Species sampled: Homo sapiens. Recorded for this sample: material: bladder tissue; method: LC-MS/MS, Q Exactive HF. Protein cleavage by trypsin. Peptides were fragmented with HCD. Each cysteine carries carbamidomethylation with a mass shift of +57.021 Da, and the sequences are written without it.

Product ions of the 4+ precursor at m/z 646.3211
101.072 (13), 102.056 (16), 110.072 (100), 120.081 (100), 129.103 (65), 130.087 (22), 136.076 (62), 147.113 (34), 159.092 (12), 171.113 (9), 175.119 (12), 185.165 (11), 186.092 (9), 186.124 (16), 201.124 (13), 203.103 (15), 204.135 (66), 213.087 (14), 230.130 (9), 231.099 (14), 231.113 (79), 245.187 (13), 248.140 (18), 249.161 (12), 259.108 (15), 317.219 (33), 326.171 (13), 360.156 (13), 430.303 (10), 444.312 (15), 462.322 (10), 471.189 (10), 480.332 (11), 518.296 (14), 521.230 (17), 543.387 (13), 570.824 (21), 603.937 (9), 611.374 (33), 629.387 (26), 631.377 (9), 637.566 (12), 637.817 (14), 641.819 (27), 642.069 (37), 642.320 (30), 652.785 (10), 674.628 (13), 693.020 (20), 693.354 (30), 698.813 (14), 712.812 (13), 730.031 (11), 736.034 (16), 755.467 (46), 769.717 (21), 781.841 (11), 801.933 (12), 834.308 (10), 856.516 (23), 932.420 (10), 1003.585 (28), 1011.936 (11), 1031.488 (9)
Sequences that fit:
- QFTECGEKGEYIHFTPDLLLGK [99%]
Mods: only the fixed ones; Elemental formula: C117H176N28O36S; Theoretical neutral mass: 2581.2523 Da; Error: +1.2 ppm; Intensity explained: 71%; Protein match: Calcium-activated chloride channel regulator 4 (CLCA4, Q14CN2); Location: 120-141; Measured neutral mass: 2581.255 Da; Order taken from the database: Q1-F2, C5-K8, G9-I12, P16-D17
Ions assigned: a(1) (101.072), immonium E (102.056), immonium H (110.072), immonium F (120.081), y(1)-18 (129.103), y(1)-17 (130.087), immonium Y (136.076), y(1) (147.113), int LG (171.113), y(2)-18 (186.124), int TE-28 (203.103), y(2) (204.135), int PD (213.087), int TE (231.099), a(2) (248.140), b(2)-17 (259.108), y(3) (317.219), int PDL (326.171), b(3)-17 (360.156), y(4) (430.303), y(5) (543.387), y(10)^2 (570.824), prec-18^4 (641.819), prec-17^4 (642.069), prec-17^4 13C (642.320), y(18)^3 (693.020), y(18)^3 13C (693.354), b(12)-18^2 (712.812), y(19)^3 (736.034), y(7) (755.467), y(20)^3 (769.717), b(13)-17^2 (781.841), y(14)^2 (801.933), b(7)-18 (834.308), y(8) (856.516), y(9) (1003.585), b(17)-17^2 (1011.936)